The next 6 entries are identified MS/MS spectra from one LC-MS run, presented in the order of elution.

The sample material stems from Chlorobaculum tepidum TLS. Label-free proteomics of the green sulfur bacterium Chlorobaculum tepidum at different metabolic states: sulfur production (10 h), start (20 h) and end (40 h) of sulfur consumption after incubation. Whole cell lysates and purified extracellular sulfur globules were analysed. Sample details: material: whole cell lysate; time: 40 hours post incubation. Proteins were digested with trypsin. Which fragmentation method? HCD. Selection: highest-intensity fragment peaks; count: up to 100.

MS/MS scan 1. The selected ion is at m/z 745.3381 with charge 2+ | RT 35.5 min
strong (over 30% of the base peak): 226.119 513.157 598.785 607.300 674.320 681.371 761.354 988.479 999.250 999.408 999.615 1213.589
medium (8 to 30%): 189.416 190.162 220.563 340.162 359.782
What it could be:
- EM[+15.9949]PQNLSGGEQQR [highly likely]
PTMs: oxidation on M2
Protein's organism: Chlorobaculum tepidum
Fragment assignments: {"int(PQ)": 226.119, "int(PQN)": 340.162, "y11-NH3++": 598.785, "y11++": 607.300, "y6": 674.320, "y7": 761.354, "y9": 988.479, "y11": 1213.589}

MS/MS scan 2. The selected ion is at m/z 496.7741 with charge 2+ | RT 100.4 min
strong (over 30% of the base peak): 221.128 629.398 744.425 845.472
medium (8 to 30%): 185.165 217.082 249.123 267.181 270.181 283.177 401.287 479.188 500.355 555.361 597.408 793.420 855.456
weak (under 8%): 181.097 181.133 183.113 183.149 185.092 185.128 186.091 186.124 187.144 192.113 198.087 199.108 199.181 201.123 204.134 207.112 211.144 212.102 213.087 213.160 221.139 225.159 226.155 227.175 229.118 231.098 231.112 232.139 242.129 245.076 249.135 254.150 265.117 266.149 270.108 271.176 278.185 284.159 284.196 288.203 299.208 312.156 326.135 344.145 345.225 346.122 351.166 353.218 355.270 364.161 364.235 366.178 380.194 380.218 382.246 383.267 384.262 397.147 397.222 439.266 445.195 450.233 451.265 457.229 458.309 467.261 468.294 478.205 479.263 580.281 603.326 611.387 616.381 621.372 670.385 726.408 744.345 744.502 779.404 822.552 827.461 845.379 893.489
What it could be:
- FTDEVLLR [almost certain]
PTMs: none
Protein's organism: Chlorobaculum tepidum
Fragment assignments: {"int(VL-CO)": 185.165, "int(LL-CO)": 199.181, "int(EV-CO)": 201.123, "int(VL)": 213.160, "int(TD)": 217.082, "a2": 221.128, "int(LL)": 227.175, "int(EV)": 229.118, "b2-H2O": 231.112, "int(DE)": 245.076, "b2": 249.123, "y2-NH3": 271.176, "y2": 288.203, "int(DEV-H2O)": 326.135, "int(DEV)": 344.145, "int(TDE)": 346.122, "y3-NH3": 384.262, "y3": 401.287, "int(TDEV)": 445.195, "int(DEVL)": 457.229, "y4": 500.355, "y5-H2O": 611.387, "y5": 629.398, "y6-H2O": 726.408, "y6": 744.425, "y7-H2O": 827.461, "y7": 845.472}
Looks chimeric with: LAM[+15.9949]EDKLDPIIGR, charge 3, m/z 496.27; its peaks: b2 185.128, y2 232.139, y3 345.225, y4 458.309, y5 555.361, y6 670.385

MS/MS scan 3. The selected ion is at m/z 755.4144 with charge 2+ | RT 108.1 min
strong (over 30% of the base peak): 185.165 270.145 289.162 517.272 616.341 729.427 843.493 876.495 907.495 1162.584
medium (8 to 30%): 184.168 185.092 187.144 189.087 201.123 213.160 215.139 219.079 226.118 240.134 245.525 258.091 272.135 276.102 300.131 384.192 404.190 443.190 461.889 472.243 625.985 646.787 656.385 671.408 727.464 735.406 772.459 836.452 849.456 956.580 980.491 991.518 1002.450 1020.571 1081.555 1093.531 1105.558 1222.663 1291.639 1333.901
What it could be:
- TSVTTIATGM[+15.9949]GITLK [highly likely]
PTMs: oxidation on M10
Protein's organism: Chlorobaculum tepidum
Fragment assignments: {"b2": 189.087, "b3-H2O": 270.145, "b5-H2O": 472.243, "y7-CH4SO": 671.408, "y7": 735.406, "y8-CH4SO": 772.459, "y8": 836.452, "y9-CH4SO": 843.493, "y9": 907.495, "y10-CH4SO": 956.580, "y10": 1020.571, "y12": 1222.663}
Looks chimeric with: MSGAGNDFIVIDNR, charge 2, m/z 754.86; its peaks: b2 219.079, b3 276.102, y2 289.162, y3 404.190, y4 517.272, y5 616.341, y6 729.427, y7 876.495, y8 991.518, y9 1105.558, y10 1162.584

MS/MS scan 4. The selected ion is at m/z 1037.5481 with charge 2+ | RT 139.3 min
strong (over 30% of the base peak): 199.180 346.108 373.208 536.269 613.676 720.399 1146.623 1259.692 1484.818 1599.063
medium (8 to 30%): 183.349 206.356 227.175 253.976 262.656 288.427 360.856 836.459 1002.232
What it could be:
- IIESM[+15.9949]PQLGGQLAALYPEK [highly likely]
PTMs: oxidation on M5
Protein's organism: Chlorobaculum tepidum
Fragment assignments: {"a2": 199.180, "b2": 227.175, "y3": 373.208, "y4": 536.269, "y6": 720.399, "y11": 1146.623, "y12": 1259.692, "y14": 1484.818}

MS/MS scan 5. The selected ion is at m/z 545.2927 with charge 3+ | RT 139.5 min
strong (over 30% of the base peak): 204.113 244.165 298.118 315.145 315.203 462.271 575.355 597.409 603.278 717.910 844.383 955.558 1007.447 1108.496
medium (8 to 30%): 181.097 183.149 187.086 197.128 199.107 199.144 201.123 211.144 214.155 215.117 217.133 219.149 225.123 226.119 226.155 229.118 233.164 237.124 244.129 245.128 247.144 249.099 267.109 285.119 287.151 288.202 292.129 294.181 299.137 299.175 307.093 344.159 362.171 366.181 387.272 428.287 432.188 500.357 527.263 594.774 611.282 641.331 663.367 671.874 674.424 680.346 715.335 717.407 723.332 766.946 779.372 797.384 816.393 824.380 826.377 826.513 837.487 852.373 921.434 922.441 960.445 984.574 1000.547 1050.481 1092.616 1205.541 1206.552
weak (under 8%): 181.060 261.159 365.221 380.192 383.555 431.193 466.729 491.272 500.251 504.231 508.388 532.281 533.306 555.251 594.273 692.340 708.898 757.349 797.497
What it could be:
- SGFVDKYYVFIAPK [almost certain]
PTMs: none
Protein's organism: Chlorobaculum tepidum
Fragment assignments: {"y2-H2O": 226.155, "y2": 244.165, "b3": 292.129, "y3": 315.203, "int(FVD)": 362.171, "y4": 428.287, "y5": 575.355, "y11++": 671.874, "y6": 674.424, "b7-H2O": 779.372, "b7": 797.384, "y7": 837.487, "b8": 960.445, "y8": 1000.547}
Looks chimeric with: VVDLLHETQPLVLR, charge 3, m/z 544.65; its peaks: b2 199.144, y2 288.202, y3 387.272, y4 500.357, y5 597.409, y7 826.513, y8 955.558, y9 1092.616

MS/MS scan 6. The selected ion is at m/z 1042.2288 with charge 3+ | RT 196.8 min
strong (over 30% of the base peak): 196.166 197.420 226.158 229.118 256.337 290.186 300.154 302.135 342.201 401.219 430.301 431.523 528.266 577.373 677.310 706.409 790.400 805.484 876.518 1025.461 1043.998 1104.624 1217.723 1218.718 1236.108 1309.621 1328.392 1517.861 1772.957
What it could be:
- TAEFDILYGEGISVLGELIDLAVEFGIIK [highly likely]
PTMs: none
Protein's organism: Chlorobaculum tepidum
Fragment assignments: {"int(DI)": 229.118, "int(EGI)": 300.154, "b3": 302.135, "int(DIL)": 342.201, "y4": 430.301, "y5": 577.373, "b6": 677.310, "y6": 706.409, "b7": 790.400, "y7": 805.484, "y8": 876.518, "y10": 1104.624, "y11": 1217.723, "y11 13C": 1218.718, "b12": 1309.621}